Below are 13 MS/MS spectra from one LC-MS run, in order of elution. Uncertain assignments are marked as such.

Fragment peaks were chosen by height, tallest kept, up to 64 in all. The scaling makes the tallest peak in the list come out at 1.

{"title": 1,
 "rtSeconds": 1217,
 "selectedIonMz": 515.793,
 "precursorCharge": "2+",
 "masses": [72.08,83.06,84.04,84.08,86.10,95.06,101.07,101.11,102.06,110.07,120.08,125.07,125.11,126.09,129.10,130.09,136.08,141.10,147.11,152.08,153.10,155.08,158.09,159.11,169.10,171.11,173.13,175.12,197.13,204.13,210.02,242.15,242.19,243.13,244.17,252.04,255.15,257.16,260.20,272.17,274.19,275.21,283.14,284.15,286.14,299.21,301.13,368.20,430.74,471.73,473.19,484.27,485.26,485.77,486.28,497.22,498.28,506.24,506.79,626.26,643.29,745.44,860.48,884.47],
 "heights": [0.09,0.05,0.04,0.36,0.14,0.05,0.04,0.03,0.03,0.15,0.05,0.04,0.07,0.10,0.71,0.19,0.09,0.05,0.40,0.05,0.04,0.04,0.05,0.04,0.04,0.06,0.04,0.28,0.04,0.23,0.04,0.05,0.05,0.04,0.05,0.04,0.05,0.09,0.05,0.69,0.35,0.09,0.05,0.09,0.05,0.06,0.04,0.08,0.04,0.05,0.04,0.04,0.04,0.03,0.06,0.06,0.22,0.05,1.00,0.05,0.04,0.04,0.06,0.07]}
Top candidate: [Acetyl]-KDEEVLKK
Estimated confidence: 0.85
Elemental formula: C45H79N11O16
Taxon: Mus musculus
Order taken from the database: E3-V5
Fragment matches:
506.79 → parent-H2O++
129.10 → y1-H2O
147.11 → y1
84.08 → imm(K-NH3)
130.09 → y1-NH3
86.10 → imm(L/I)
72.08 → imm(V)
275.21 → y2
884.47 → b7
171.11 → b1
860.48 → y7
626.26 → b5-NH3
745.44 → y6
643.29 → b5
473.19 → internal DEEV
84.04 → imm(E-H2O)
430.74 → y7++
102.06 → imm(E)
101.11 → imm(K)

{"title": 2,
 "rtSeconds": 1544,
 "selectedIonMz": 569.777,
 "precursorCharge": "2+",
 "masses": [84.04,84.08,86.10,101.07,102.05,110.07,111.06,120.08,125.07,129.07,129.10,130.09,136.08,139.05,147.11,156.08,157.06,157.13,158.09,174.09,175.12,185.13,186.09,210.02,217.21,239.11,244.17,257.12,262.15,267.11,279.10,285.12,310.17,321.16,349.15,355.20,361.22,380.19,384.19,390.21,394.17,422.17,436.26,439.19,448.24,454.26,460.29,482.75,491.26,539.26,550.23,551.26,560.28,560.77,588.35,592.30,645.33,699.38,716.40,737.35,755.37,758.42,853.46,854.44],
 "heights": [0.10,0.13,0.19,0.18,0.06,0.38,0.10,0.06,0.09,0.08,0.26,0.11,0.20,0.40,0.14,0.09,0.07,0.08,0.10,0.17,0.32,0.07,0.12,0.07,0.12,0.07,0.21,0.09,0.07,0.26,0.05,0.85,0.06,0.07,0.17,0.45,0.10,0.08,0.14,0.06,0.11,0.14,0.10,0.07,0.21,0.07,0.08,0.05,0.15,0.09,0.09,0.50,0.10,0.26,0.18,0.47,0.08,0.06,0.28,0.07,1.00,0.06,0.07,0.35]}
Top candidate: [Acetyl]-GGQVYTTNTR
Estimated confidence: 0.80
Fragment matches:
755.37 → y6
285.12 → b3
592.30 → y5
139.05 → b2-H2O
854.44 → y7
175.12 → y1
560.77 → parent-H2O++
267.11 → b3-H2O
136.08 → imm(Y)
101.07 → imm(Q)
491.26 → y4
384.19 → b4
186.09 → internal GQ
84.04 → imm(Q-NH3)
158.09 → y1-NH3
129.07 → a2
737.35 → y6-H2O
157.06 → b2
390.21 → y3
482.75 → y8-H2O++

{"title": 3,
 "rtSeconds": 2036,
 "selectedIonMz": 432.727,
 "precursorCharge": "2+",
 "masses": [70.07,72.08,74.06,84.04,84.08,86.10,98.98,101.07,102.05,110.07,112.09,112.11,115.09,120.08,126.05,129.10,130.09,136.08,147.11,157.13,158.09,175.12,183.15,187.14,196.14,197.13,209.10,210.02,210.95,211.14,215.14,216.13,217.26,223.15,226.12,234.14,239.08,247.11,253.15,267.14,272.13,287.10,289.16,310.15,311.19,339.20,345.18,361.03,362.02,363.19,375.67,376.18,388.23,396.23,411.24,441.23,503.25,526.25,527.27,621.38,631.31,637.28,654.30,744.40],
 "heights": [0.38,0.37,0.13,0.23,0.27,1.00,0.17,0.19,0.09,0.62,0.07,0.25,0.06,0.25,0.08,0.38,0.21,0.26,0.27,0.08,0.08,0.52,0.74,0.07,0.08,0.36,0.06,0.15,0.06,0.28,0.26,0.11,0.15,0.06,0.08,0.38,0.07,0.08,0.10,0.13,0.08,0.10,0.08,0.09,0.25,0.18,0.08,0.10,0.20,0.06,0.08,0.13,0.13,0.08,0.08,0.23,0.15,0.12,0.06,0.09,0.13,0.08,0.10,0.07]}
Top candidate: [Delta:H(2)C(2)]-LAQYESK
Estimated confidence: 0.90
Order taken from the database: L1-A2
Fragment matches:
86.10 → imm(L/I)
183.15 → a2
129.10 → y1-H2O
234.14 → y2
211.14 → b2
84.08 → imm(K-NH3)
147.11 → y1
136.08 → imm(Y)
112.11 → a1
84.04 → imm(E-H2O)
130.09 → y1-NH3
101.07 → imm(Q)
339.20 → b3
631.31 → b5
526.25 → y4
216.13 → y2-H2O
654.30 → y5
102.05 → imm(E)
637.28 → y5-NH3
345.18 → y3-H2O
363.19 → y3

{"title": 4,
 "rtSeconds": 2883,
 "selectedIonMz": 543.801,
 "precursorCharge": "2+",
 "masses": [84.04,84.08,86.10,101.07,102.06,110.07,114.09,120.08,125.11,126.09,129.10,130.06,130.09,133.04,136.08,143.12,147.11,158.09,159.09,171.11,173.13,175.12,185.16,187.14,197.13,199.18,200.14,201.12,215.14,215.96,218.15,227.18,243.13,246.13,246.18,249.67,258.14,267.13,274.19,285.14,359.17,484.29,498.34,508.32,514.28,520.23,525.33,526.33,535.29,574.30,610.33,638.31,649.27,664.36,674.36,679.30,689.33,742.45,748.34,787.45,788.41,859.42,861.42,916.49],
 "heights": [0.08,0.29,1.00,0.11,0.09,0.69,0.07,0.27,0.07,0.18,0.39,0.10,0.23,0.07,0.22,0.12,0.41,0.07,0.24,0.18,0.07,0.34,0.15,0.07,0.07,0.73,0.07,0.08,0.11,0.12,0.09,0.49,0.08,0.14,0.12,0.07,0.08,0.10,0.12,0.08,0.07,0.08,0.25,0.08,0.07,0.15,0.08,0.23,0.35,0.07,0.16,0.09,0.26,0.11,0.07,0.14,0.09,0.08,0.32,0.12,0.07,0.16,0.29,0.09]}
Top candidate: [Acetyl]-KEINQWVK
Estimated confidence: 0.75
Fragment matches:
86.10 → imm(L/I)
147.11 → y1
129.10 → y1-H2O
535.29 → parent-NH3++
84.08 → imm(K-NH3)
159.09 → imm(W)
130.09 → y1-NH3
171.11 → b1
143.12 → a1
246.18 → y2
787.45 → y6
101.07 → imm(Q)
102.06 → imm(E)
638.31 → b5-NH3
916.49 → y7
84.04 → imm(E-H2O)
674.36 → y5

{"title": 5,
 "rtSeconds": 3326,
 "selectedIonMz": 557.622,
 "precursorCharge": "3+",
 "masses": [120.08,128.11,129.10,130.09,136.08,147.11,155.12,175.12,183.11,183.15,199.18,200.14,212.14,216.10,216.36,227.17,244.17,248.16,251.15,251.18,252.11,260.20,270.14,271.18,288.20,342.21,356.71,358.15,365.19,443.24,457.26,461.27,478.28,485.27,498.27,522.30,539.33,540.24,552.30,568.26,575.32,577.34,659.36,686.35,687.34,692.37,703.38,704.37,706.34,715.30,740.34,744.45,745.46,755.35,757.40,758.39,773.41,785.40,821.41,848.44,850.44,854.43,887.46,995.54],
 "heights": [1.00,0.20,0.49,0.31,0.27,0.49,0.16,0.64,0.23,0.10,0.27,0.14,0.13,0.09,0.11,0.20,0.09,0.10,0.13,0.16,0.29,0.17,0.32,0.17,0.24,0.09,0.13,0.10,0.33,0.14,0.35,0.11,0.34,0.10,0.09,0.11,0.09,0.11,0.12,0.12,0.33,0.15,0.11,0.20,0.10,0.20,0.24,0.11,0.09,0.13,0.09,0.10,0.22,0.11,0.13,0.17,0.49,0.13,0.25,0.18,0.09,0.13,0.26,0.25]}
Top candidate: [Carbamidomethyl]-GHILVDEFQNTNVK
Estimated confidence: 0.55
Also possible: GH[Carbamidomethyl]ILVDEFQNTNVK - 0.15
Fragment matches under the best match:
120.08 → imm(F)
147.11 → y1
129.10 → y1-H2O
478.28 → b4
575.32 → y5
365.19 → b3
130.09 → y1-NH3
252.11 → b2
821.41 → b7
703.38 → y6
686.35 → y6-NH3
692.37 → b6
577.34 → b5
461.27 → y4
850.44 → y7
342.21 → y3-H2O

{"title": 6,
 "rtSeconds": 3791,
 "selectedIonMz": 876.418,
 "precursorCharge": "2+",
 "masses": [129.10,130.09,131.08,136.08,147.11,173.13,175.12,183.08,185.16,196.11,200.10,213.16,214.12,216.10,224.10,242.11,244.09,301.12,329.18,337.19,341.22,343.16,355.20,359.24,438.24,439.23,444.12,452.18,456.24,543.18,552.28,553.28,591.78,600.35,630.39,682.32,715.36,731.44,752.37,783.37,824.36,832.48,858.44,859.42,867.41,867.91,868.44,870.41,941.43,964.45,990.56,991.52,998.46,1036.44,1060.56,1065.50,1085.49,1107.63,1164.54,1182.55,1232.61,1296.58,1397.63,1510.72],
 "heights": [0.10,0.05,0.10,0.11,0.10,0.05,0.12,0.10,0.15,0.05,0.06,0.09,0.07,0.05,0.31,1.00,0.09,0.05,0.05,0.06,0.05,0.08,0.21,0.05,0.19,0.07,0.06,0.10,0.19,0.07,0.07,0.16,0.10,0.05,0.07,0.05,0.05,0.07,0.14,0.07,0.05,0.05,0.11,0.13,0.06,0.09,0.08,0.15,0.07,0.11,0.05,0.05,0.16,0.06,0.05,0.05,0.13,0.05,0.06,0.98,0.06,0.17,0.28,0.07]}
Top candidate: [Acetyl]-AQITNPSGASTEC[Carbamidomethyl]FVK
Estimated confidence: 0.75
Fragment matches:
242.11 → b2
1182.55 → y11
224.10 → b2-H2O
1397.63 → y13
355.20 → b3
456.24 → b4
438.24 → b4-H2O
1296.58 → y12
553.28 → y4
998.46 → y9
870.41 → y7
1085.49 → y10
129.10 → y1-H2O
147.11 → y1
591.78 → y11++
867.91 → parent-H2O++ M+1
214.12 → a2
783.37 → y6
941.43 → y8
552.28 → b5-H2O
1510.72 → y14
1164.54 → y11-H2O
337.19 → b3-H2O
867.41 → parent-H2O++
130.09 → y1-NH3
216.10 → internal TN
682.32 → y5
329.18 → internal ITN

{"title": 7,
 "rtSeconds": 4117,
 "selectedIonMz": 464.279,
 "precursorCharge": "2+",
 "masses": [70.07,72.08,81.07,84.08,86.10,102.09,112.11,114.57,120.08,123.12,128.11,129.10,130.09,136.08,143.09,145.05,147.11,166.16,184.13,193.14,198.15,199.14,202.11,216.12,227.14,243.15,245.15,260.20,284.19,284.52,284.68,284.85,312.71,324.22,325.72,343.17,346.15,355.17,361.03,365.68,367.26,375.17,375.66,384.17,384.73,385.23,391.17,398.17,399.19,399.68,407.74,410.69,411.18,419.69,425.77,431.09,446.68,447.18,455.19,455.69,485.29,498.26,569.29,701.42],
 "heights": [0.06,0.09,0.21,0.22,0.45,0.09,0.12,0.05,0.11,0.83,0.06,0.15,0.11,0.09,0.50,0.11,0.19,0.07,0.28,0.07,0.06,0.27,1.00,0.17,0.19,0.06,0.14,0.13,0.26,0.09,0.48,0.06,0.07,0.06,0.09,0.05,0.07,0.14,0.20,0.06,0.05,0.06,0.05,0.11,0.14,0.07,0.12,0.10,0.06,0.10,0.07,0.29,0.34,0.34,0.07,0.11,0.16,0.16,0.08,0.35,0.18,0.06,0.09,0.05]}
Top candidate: [Delta:H(2)C(2)]-LSDGVAVLK
Estimated confidence: 0.70
Fragment matches:
86.10 → imm(L/I)
199.14 → a2
84.08 → imm(K-NH3)
147.11 → y1
227.14 → b2
129.10 → y1-H2O
260.20 → y2
112.11 → a1
130.09 → y1-NH3
72.08 → imm(V)
569.29 → b6
498.26 → b5
399.19 → b4
701.42 → y7

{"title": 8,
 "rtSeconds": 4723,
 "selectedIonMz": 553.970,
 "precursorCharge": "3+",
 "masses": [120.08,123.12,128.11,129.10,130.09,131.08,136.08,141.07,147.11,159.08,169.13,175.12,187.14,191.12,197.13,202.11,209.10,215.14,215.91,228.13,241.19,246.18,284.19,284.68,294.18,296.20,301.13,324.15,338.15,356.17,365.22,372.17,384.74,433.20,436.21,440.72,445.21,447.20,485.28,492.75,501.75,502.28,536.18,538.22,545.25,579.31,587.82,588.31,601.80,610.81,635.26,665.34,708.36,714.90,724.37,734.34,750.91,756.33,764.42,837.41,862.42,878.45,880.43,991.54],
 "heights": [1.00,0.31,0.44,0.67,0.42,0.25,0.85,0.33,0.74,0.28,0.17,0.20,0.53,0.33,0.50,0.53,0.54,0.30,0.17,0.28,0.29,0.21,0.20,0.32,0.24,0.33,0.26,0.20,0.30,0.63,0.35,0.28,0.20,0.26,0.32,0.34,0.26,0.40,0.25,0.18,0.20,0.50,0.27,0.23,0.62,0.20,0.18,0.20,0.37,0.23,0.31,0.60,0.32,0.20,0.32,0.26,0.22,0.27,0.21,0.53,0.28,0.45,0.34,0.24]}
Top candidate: GTAGVVPVVPGEVEVVK + an aluminium ion in place of three protons (+23.958 Da) (site open)
Estimated confidence: 0.40
Fragment matches:
147.11 → y1
129.10 → y1-H2O
130.09 → y1-NH3
880.43 → y8
440.72 → y8++
141.07 → b2-H2O
862.42 → y8-H2O
159.08 → b2
131.08 → a2
246.18 → y2
579.31 → y11-H2O++
588.31 → y11++

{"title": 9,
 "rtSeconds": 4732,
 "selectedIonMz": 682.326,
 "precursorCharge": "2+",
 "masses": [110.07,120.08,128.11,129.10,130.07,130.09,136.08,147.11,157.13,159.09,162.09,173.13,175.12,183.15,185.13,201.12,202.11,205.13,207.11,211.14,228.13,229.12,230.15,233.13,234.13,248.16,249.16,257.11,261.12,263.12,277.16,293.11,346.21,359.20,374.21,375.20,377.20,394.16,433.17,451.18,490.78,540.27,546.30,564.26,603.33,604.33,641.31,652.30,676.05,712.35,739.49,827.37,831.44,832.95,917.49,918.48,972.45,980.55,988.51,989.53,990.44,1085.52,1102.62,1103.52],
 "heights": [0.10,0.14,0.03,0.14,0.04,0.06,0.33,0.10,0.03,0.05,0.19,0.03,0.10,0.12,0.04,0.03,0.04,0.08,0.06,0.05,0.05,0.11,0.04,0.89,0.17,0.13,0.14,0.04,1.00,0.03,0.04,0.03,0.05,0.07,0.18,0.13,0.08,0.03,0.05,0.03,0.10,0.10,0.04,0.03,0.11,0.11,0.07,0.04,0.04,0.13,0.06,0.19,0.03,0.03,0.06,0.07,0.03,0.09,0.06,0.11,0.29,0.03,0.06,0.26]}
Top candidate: [Delta:H(2)C(2)]-YALYDATYETK
Estimated confidence: 0.85
Order taken from the database: Y1-A2
Fragment matches:
261.12 → b2
233.13 → a2
136.08 → imm(Y)
990.44 → y8
1103.52 → y9
827.37 → y7
162.09 → a1
374.21 → b3
129.10 → y1-H2O
249.16 → internal LY-CO
248.16 → y2
712.35 → y6
147.11 → y1
540.27 → y4
377.20 → y3
641.31 → y5
359.20 → y3-H2O
130.09 → y1-NH3
346.21 → a3
185.13 → internal AL
277.16 → internal LY
652.30 → b5
230.15 → y2-H2O
394.16 → internal TYE
157.13 → internal AL-CO
293.11 → internal YE
451.18 → internal YDAT
1085.52 → y9-H2O

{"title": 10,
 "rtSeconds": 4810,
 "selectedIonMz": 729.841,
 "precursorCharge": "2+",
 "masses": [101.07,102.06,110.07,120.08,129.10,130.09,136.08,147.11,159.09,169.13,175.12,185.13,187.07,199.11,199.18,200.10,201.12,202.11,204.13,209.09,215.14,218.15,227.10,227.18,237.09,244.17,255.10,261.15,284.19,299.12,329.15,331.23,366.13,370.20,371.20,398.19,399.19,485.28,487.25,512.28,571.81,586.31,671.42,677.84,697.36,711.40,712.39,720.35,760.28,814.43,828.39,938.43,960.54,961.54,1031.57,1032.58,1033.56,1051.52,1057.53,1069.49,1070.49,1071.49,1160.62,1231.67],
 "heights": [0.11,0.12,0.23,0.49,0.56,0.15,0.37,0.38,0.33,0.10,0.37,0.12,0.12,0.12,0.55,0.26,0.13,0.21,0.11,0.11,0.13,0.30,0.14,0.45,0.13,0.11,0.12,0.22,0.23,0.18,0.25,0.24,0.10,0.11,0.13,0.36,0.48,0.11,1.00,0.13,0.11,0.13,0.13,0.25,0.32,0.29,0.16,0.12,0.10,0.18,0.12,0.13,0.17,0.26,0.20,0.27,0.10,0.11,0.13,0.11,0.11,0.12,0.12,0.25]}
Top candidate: [Acetyl]-ETEGWDIVPENK
Estimated confidence: 0.80
Fragment matches:
487.25 → y4
129.10 → y1-H2O
147.11 → y1
159.09 → imm(W)
261.15 → y2
814.43 → y7
130.09 → y1-NH3
586.31 → y5
1057.53 → y9
102.06 → imm(E)
1071.49 → b9 M+2
255.10 → b2-H2O
1070.49 → b9 M+1
1069.49 → b9
760.28 → b6

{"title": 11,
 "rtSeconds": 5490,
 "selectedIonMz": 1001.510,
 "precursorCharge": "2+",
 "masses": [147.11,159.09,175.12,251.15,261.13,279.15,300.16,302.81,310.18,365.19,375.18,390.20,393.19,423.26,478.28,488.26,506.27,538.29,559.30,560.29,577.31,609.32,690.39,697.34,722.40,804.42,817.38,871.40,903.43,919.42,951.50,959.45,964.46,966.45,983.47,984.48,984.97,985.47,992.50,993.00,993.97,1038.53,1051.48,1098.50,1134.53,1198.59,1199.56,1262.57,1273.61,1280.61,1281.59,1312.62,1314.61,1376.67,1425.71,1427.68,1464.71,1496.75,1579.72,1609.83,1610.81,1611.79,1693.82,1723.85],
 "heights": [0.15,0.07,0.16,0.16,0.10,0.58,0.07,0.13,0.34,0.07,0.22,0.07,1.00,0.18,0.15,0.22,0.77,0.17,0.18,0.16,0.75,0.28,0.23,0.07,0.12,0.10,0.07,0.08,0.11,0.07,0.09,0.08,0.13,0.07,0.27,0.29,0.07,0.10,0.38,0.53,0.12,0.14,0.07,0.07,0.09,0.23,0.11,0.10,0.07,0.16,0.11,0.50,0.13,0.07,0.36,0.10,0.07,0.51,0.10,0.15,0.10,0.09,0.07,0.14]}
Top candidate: [Formyl]-IHNLALNC[Carbamidomethyl]STQLADLYK
Estimated confidence: 0.80
Fragment matches:
393.19 → b3
506.27 → b4
577.31 → b5
279.15 → b2
993.00 → parent-NH3++
1496.75 → y13
1312.62 → y11
992.50 → parent-H2O++
1425.71 → y12
310.18 → y2
609.32 → y5
1198.59 → y10
690.39 → b6
375.18 → b3-H2O
488.26 → b4-H2O
559.30 → b5-H2O
423.26 → y3
538.29 → y4
560.29 → b5-NH3
1280.61 → b11
251.15 → a2
147.11 → y1
478.28 → a4
1609.83 → y14
1723.85 → y15
1038.53 → y9
964.46 → b8
722.40 → y6
1579.72 → b14
1262.57 → b11-H2O
261.13 → b2-H2O
951.50 → y8
1134.53 → b10-H2O
1464.71 → b13
365.19 → a3
300.16 → internal LAD
697.34 → b12++
1376.67 → b12-NH3

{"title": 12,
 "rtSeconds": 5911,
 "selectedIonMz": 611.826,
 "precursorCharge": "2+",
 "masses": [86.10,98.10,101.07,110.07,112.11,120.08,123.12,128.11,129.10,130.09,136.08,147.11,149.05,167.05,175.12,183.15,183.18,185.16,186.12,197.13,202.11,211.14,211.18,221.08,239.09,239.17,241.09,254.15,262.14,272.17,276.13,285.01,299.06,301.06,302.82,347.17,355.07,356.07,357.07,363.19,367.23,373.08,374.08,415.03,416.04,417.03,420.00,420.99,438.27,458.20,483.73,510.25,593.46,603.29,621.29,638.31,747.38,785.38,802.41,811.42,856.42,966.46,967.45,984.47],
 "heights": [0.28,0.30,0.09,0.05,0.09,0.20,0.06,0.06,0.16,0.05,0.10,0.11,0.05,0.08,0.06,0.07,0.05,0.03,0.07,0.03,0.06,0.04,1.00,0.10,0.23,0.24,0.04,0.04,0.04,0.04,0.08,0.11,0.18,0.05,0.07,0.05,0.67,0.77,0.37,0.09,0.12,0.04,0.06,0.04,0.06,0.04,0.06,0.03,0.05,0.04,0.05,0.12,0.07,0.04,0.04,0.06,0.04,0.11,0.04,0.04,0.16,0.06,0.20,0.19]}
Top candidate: [Delta:H(2)C(2)]-LVQAFQFTDK
Estimated confidence: 0.80
Fragment matches:
211.18 → a2
86.10 → imm(L/I)
239.17 → b2
967.45 → y8-NH3
120.08 → imm(F)
984.47 → y8
856.42 → y7
129.10 → y1-H2O
510.25 → y4
367.23 → b3
785.38 → y6
147.11 → y1
112.11 → a1
101.07 → imm(Q)
363.19 → y3
276.13 → internal FQ
638.31 → y5
966.46 → y8-H2O
483.73 → y8-H2O++
130.09 → y1-NH3
438.27 → b4
621.29 → y5-NH3
262.14 → y2

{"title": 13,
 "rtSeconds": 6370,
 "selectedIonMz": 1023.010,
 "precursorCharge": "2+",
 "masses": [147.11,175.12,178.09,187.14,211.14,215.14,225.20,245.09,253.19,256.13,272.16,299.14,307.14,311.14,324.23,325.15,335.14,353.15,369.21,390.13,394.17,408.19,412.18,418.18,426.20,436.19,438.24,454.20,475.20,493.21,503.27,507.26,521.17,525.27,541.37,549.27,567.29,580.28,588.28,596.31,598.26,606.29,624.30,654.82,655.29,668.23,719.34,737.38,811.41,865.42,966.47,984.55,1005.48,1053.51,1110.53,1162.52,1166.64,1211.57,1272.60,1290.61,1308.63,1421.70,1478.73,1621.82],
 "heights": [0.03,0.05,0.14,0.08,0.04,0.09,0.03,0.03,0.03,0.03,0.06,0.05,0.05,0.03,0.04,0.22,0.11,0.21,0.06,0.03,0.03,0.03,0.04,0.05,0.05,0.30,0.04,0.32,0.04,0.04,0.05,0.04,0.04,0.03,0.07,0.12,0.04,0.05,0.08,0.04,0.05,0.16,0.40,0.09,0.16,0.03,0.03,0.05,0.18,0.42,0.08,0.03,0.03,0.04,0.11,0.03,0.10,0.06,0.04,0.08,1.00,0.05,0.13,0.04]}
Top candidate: [Acetyl]-YFTLGLPTGSTPLGC[Carbamidomethyl]YQK
Estimated confidence: 0.90
Elemental formula: C94H141N21O28S
Taxon: Mus musculus
Order taken from the database: Y1-F2, P12-L13, Y16-Q17
Fragment matches:
1308.63 → y12
865.42 → y7
624.30 → b5
454.20 → b3
436.19 → b3-H2O
325.15 → a2
353.15 → b2
606.29 → y11++
655.29 → y5
178.09 → a1
1478.73 → y14
549.27 → b4-H2O
335.14 → b2-H2O
1110.53 → y10
215.14 → internal TL
654.82 → y12++
187.14 → internal TL-CO
1290.61 → y12-H2O
966.47 → y8
272.16 → internal TLG
369.21 → internal GLPT
1211.57 → y11
426.20 → a3
1421.70 → y13
598.26 → y4
1053.51 → y9
567.29 → b4
438.24 → y3
211.14 → internal LP
596.31 → a5
147.11 → y1
256.13 → internal PTG

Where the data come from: The sample was sourced from Mus musculus. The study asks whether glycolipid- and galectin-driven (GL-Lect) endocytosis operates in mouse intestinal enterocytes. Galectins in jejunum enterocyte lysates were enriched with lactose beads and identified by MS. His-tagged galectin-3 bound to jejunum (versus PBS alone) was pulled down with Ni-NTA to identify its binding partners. Sample details: strain: C57BL/6; material: jejunum enterocytes. The protein sample was treated with trypsin for digestion. Peptides were fragmented with HCD.